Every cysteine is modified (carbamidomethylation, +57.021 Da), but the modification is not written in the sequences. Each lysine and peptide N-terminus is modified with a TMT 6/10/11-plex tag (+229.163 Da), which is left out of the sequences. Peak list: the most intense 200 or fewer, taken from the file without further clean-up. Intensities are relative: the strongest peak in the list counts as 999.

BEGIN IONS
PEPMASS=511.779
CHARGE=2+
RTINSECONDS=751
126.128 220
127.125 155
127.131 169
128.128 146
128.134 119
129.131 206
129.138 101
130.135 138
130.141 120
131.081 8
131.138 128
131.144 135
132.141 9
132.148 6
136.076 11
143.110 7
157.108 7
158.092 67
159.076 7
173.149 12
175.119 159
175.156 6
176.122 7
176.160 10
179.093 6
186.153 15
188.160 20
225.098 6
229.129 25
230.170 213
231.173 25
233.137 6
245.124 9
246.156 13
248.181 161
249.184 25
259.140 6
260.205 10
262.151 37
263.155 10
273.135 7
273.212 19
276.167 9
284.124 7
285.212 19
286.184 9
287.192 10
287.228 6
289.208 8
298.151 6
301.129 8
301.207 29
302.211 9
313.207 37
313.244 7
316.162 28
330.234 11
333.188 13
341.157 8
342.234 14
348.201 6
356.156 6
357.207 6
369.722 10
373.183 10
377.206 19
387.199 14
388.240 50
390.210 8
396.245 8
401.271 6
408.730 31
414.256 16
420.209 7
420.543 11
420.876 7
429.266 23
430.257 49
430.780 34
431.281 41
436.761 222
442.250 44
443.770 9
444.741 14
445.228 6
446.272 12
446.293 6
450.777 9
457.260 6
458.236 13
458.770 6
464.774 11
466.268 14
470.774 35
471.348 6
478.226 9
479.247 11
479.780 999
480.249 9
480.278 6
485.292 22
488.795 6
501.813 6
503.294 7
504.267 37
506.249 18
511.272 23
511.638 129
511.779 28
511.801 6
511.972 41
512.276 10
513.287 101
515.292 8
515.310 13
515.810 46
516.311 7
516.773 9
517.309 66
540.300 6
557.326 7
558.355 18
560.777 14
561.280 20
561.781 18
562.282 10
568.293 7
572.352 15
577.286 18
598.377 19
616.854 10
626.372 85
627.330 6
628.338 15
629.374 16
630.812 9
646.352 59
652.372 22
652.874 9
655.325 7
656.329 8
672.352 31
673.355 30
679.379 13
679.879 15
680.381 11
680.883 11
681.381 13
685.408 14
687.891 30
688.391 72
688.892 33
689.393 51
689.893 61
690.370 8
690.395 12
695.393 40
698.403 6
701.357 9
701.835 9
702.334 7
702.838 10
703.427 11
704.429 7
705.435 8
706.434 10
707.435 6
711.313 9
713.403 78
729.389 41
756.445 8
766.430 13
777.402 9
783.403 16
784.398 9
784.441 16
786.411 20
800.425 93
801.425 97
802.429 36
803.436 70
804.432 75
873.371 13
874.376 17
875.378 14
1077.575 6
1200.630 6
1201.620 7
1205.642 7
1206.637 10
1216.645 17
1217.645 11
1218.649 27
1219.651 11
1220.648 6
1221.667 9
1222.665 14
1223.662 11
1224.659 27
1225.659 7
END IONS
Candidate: M[+15.9949]EALSAR
Confidence in the match: fairly high, 90%
PTMs: oxidation on M1; Formula: C39[13C]4H76N11[15N]O14S; Calculated mass: 1021.5429 Da; Matched intensity: 55%; Stretches of unproven order: none
Ions assigned: reporter ion = 126.128; reporter ion = 127.125; reporter ion = 127.131; reporter ion = 128.128; reporter ion = 128.134; reporter ion = 129.131; reporter ion = 129.138; reporter ion = 130.135; reporter ion = 130.141; reporter ion = 131.138; reporter ion = 131.144; reporter ion isotope = 132.141; reporter ion isotope = 132.148; y1-H2O = 157.108; y1-NH3 = 158.092; y1 = 175.119; y1 isotope = 176.122; y2-NH3 = 229.129; cleaved tag = 230.170; cleaved tag isotope = 231.173; y2 = 246.156; y3-NH3 = 316.162; y3 = 333.188; b1 = 377.206; b2-CH4SO = 442.250; y4 = 446.272; p-CH4SO^2+ = 479.780; p-CH4SO^2+ isotope = 480.278; b2 = 506.249; p^2+ = 511.779; p^2+ isotope = 512.276; b3-CH4SO = 513.287; y5 = 517.309; b3 = 577.286; b4-CH4SO = 626.372; y6-H2O = 628.338; y6 = 646.352; b4 = 690.370; b5-CH4SO = 713.403; b5 = 777.402; b6-CH4SO = 784.441

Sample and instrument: Species: Rattus norvegicus. Recorded for this sample: material: whole brain. The proteins had been digested by trypsin. Instrument: Orbitrap Fusion; fragmentation: HCD.